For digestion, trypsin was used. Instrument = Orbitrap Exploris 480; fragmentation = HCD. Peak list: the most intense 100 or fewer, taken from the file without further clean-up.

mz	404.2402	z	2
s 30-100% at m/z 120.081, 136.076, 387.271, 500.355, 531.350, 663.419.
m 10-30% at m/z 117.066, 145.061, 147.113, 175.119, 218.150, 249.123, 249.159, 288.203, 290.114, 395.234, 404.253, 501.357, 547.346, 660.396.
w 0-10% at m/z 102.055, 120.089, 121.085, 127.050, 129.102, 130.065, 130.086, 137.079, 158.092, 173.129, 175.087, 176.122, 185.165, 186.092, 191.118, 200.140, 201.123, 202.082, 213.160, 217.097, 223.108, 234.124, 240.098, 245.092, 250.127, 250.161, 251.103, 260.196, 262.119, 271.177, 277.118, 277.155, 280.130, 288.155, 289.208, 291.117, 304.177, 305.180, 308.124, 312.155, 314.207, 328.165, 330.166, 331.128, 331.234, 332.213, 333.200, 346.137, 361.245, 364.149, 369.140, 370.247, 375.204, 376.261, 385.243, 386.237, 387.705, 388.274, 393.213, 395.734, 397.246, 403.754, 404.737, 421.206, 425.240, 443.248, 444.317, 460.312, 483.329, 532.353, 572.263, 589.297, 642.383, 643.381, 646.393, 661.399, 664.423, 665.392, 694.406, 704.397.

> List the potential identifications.
GSYLVIR
How sure: very high

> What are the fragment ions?
117.066: a2, 127.050: b2-H2O, 136.076: imm(Y), 137.079: imm(Y) 13C, 145.061: b2, 158.092: y1-NH3, 175.119: y1, 176.122: y1 13C, 185.165: int. LV-CO, 213.160: int. LV, 223.108: int. SY-CO, 249.159: int. YL-CO, 250.161: int. YL-CO 13C, 251.103: int. SY, 271.177: y2-NH3, 277.155: int. YL, 280.130: a3, 288.203: y2, 289.208: y2 13C, 290.114: b3-H2O, 291.117: b3-H2O 13C, 308.124: b3, 332.213: y5^2+, 370.247: y3-NH3, 387.271: y3, 388.274: y3 13C, 393.213: a4, 395.234: precursor-H2O^2+, 395.734: precursor-H2O^2+ 13C, 421.206: b4, 483.329: y4-NH3, 500.355: y4, 501.357: y4 13C, 646.393: y5-NH3, 663.419: y5, 664.423: y5 13C